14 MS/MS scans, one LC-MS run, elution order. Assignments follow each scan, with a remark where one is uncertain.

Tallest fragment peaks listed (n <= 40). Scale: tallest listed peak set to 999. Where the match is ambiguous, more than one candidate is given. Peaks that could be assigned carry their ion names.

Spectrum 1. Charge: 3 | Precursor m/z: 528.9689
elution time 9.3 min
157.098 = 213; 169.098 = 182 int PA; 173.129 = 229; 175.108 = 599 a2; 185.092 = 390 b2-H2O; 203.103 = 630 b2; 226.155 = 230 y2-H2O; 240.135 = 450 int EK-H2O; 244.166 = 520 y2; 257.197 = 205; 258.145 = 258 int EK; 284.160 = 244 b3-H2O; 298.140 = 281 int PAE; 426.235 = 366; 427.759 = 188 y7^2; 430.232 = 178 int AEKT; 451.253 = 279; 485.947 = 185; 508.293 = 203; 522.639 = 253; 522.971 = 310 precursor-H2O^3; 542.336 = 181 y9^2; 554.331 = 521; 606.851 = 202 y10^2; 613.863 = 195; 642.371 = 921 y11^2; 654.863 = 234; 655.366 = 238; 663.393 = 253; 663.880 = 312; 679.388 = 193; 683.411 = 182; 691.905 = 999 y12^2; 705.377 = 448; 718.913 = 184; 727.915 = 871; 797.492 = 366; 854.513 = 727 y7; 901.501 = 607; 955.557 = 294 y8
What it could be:
  TTVAEKTPAEK(cam)KPK: very low, 30%
  TTVAEKTPAEKK(cam)PK: very low, 30%
  TTVAEKTPAE(cam)KKPK: very low, 15%
  something unlisted: very low, 25%
Too few site-determining ions to place the modification firmly.

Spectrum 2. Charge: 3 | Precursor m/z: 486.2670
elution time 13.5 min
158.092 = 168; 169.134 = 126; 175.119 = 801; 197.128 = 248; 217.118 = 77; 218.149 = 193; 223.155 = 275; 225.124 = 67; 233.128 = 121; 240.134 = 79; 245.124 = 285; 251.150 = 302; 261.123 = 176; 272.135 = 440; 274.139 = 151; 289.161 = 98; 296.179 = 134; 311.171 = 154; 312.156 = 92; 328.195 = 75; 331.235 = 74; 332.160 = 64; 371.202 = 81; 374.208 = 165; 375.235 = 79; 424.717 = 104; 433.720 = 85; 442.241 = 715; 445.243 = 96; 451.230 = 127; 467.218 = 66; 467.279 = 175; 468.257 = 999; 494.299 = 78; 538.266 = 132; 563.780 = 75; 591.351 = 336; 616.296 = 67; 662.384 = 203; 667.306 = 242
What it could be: none found

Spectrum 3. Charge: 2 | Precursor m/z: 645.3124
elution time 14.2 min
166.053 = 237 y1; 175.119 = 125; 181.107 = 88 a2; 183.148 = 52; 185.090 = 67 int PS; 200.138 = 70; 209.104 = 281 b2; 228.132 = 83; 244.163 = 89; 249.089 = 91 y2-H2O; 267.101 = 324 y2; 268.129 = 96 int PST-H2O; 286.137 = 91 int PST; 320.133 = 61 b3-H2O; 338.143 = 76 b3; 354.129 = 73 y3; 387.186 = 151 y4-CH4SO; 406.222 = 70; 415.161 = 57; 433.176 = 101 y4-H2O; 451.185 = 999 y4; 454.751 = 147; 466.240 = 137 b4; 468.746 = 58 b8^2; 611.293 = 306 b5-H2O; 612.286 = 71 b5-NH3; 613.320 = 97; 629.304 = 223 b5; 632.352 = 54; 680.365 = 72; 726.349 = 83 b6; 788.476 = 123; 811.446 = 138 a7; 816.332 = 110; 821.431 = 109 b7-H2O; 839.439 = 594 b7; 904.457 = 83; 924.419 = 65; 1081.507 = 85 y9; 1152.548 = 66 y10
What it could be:
  HAEKYPIPSTM(ox): high, 99%
Chemical formula: C57H88N14O18S
Mass error: -1.5 ppm
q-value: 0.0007

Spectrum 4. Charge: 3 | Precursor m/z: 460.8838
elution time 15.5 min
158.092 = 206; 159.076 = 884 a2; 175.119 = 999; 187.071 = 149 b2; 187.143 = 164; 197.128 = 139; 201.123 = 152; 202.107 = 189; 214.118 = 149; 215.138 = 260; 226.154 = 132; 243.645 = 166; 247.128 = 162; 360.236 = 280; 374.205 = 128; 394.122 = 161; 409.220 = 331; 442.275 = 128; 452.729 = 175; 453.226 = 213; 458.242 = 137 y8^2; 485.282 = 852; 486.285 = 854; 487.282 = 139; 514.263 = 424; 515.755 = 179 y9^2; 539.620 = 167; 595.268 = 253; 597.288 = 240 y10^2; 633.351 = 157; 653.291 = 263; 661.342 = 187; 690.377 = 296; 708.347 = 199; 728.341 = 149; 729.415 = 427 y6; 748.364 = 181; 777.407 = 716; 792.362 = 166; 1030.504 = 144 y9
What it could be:
  DAYDDAPKELDK at M+1: medium, 80%
  something unlisted: very low, 20%

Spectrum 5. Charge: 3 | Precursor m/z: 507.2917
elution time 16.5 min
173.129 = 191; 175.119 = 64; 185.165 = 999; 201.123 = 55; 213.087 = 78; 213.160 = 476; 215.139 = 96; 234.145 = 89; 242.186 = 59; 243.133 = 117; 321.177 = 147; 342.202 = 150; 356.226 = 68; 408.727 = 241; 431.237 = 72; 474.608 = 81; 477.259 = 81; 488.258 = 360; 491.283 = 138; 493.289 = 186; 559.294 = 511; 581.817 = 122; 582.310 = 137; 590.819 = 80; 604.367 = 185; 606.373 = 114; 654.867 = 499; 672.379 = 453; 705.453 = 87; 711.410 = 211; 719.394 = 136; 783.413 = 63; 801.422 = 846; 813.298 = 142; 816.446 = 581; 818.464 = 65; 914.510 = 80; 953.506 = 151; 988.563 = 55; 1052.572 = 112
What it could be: no reliable match

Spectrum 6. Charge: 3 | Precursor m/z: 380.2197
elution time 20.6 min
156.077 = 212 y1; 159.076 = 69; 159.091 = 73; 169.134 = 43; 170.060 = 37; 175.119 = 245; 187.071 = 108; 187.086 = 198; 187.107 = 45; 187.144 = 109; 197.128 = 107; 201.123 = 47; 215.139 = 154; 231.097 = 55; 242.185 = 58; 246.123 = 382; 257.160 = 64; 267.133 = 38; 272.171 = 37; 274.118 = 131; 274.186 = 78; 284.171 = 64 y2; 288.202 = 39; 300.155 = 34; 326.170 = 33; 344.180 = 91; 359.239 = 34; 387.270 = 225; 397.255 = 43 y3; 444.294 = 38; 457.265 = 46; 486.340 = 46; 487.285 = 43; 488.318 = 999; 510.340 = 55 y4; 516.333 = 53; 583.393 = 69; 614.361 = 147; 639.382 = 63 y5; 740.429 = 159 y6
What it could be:
  VGEITEIIKH: fairly high, 90%
Chemical formula: C51H87N13O16
Mass error: -1.8 ppm
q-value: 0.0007

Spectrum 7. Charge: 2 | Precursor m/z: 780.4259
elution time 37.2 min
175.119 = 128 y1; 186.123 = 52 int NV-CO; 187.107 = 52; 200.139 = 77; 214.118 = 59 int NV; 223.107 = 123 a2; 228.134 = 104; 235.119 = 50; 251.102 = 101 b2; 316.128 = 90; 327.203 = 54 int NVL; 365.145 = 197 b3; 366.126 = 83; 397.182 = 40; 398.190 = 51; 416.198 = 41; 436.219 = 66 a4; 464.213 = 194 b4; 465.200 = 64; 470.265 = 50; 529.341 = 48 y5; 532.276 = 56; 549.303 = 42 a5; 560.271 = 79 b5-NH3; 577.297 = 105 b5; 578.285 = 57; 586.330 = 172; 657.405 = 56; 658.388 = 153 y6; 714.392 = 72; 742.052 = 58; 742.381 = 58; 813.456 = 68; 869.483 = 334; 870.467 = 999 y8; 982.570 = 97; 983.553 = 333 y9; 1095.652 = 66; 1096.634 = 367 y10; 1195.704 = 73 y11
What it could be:
  SYNVLIPDQ(deam)GIALR: high, 98%
Chemical formula: C70H114N18O22
Mass error: +1.1 ppm
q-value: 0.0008

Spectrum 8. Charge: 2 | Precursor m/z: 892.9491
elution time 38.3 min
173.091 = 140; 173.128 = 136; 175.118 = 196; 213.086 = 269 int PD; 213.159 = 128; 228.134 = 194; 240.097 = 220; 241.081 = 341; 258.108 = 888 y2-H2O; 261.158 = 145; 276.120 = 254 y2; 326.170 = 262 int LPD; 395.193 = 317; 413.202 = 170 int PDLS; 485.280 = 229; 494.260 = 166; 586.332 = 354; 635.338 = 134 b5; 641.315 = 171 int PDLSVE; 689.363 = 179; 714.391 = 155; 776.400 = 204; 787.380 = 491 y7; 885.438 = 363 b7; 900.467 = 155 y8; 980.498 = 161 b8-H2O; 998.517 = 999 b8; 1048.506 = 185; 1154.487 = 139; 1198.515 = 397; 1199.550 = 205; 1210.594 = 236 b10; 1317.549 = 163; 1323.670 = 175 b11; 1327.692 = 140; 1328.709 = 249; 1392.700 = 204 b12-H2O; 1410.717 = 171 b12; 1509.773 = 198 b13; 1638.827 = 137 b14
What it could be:
  KYETLSYLPDLSVEQ: high, 99%
Chemical formula: C81H125N17O28
Mass error: -2.4 ppm
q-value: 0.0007

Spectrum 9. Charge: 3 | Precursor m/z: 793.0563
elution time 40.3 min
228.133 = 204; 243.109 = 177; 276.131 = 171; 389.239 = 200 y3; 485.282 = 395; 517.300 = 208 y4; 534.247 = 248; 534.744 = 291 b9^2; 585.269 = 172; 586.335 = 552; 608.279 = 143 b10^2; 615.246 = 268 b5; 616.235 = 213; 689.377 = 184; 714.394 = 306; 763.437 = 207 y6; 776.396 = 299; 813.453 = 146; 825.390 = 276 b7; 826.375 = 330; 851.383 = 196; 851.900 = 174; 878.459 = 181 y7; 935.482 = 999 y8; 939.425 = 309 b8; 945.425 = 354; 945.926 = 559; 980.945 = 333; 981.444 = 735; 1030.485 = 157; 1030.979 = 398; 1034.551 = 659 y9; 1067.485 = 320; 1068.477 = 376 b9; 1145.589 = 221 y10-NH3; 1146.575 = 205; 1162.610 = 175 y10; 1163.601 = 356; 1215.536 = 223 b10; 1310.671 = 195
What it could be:
  YQAHDPLNQ(deam)FQVGDFVQLEK: low, 45%
  YQ(deam)AHDPLNQFQVGDFVQLEK: very low, 30%
  YQAHDPLNQFQVGDFVQLEK at M+1: very low, 10%

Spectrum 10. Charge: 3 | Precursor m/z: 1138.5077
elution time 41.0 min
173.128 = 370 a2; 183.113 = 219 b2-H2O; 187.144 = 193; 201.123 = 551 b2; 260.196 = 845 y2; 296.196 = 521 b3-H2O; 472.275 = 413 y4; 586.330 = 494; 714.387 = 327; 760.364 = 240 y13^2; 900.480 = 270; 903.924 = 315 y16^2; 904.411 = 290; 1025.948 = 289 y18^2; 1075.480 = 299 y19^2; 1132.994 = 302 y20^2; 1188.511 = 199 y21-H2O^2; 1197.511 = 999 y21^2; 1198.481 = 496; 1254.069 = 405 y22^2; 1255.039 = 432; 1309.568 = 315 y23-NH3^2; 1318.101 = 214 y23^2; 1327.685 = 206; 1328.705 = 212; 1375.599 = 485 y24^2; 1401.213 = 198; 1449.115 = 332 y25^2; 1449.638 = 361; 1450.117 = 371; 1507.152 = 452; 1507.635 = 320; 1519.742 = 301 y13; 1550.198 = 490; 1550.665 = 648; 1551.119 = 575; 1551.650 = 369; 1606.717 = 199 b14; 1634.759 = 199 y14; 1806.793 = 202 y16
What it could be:
  VTLSDFDQIEDVEDGDDGVEEERNFSPDLK at M+1: low, 55%
  VTLSDFDQ(deam)IEDVEDGDDGVEEERNFSPDLK: very low, 10%
  something unlisted: very low, 35%
The 1 Da shift has two readings: isotope or deamidation.

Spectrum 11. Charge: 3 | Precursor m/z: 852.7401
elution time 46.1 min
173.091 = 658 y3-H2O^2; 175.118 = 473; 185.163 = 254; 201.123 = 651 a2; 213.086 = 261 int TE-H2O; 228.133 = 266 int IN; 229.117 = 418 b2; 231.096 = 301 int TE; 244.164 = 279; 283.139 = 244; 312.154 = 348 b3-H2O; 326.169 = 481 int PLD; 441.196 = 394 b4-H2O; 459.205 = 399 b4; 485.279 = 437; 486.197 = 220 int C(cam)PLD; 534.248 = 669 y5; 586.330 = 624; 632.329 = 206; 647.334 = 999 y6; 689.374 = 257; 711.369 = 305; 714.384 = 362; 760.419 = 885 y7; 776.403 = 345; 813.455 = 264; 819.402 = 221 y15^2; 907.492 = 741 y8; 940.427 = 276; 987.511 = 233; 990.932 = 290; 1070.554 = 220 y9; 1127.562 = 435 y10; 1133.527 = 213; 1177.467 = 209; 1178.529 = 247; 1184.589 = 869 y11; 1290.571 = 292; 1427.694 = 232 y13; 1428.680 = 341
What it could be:
  DLTELGEC(cam)PLDQGGYFIINGSEK at M+1: high, 99%
Chemical formula: C111H171N27O40S
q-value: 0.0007

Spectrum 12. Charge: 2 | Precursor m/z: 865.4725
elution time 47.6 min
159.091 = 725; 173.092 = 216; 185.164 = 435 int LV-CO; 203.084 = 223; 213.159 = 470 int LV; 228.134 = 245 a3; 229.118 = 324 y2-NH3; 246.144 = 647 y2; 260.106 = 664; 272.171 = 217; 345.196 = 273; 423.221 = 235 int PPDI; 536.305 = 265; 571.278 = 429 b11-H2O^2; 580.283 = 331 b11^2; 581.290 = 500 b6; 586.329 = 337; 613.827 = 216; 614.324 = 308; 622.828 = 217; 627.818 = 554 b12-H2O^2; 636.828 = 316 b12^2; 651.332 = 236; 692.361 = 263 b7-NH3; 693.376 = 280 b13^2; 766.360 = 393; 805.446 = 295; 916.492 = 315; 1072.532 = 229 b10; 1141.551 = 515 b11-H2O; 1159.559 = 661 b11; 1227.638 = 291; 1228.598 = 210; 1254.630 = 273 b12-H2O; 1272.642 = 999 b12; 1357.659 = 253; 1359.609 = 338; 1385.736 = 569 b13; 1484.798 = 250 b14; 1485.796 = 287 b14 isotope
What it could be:
  TGPPDIKDTFSLLVLN: fairly high, 90%
Chemical formula: C79H128N18O25
Mass error: +0.4 ppm
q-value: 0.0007

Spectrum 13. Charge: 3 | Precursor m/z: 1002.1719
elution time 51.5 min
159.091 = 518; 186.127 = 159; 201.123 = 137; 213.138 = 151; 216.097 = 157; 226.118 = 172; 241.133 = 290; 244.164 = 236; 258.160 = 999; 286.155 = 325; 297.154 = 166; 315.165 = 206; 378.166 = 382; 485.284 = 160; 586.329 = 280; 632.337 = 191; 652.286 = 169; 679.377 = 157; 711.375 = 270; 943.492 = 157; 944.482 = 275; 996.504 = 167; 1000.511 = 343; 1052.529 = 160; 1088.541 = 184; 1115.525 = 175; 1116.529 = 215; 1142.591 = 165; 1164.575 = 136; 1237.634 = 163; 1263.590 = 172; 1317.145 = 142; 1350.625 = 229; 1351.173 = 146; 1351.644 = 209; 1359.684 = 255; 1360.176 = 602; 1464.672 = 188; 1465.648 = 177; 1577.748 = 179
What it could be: unknown

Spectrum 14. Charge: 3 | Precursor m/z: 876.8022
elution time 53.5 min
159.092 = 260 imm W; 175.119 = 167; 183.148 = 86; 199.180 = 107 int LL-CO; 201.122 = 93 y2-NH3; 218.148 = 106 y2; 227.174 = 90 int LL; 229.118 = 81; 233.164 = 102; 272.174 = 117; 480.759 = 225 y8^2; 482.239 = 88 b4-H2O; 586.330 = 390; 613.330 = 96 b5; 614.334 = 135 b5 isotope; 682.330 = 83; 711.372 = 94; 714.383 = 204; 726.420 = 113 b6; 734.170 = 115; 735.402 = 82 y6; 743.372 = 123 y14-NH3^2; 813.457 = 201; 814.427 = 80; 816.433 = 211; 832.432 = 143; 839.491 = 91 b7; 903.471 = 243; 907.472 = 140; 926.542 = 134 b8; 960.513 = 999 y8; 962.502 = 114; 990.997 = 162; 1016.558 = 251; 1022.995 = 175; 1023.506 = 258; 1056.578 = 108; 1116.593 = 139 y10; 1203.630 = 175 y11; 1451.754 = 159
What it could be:
  ELWALLLSAQNNASGVPQQFLEAK at M+1: fairly high, 85%
  something unlisted: very low, 15%
Chemical formula: C119H187N31O36
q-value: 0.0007

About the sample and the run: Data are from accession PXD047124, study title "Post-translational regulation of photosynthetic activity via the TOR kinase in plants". The material is from Nicotiana benthamiana. Conditions of this sample: material: leaf; treatment: AZD-8055 (TOR inhibitor); dose: 10 µM. Digested with trypsin. The fragmentation method was HCD, and the measurements were made on Q Exactive.